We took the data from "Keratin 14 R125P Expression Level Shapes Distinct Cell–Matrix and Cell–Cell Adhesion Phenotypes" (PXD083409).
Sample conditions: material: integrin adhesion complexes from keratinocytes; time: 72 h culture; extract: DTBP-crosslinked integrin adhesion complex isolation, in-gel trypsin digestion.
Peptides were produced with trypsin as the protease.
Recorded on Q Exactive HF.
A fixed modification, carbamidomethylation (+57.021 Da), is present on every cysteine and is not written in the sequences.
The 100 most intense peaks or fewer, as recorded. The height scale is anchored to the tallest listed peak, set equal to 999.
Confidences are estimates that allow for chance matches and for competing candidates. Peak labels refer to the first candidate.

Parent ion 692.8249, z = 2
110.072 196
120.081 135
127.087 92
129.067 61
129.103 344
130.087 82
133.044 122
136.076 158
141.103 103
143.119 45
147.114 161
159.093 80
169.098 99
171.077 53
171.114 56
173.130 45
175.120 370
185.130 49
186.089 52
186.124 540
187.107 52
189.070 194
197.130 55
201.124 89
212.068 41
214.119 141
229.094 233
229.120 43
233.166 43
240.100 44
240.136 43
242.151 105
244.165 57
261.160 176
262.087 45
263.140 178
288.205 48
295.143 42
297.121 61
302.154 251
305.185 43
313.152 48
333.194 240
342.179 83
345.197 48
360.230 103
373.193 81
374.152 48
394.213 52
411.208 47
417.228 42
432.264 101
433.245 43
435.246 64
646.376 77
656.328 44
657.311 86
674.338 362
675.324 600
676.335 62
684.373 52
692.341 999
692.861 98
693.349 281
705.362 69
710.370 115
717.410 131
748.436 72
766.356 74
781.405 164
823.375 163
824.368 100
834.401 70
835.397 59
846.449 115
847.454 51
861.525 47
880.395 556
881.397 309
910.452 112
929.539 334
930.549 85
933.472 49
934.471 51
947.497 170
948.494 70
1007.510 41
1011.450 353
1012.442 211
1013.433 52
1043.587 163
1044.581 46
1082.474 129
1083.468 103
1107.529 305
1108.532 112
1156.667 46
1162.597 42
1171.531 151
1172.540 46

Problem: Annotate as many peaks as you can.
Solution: y1 (175.120); y2 (288.205); y6 (710.370); y7 (781.405); y8 (910.452); y10 (1171.531); b2 (214.119); b3 (374.152); y6-CH4SO (646.376); y7-CH4SO (717.410); y8-CH4SO (846.449); y9-CH4SO (947.497); y10-CH4SO (1107.529); a2 (186.124); immonium F (120.081); immonium C(cam) (133.044); y8-CH4SO iso1 (847.454); y9-CH4SO iso1 (948.494); y10-CH4SO iso1 (1108.532); y10 iso1 (1172.540)

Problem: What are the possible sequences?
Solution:
1. NVCTEAGM[Oxidation]FAIR (0.99)

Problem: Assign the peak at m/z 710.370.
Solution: Ion y6 is the peak at m/z 710.370: the last 6 residues (GMFAIR), charge 1+.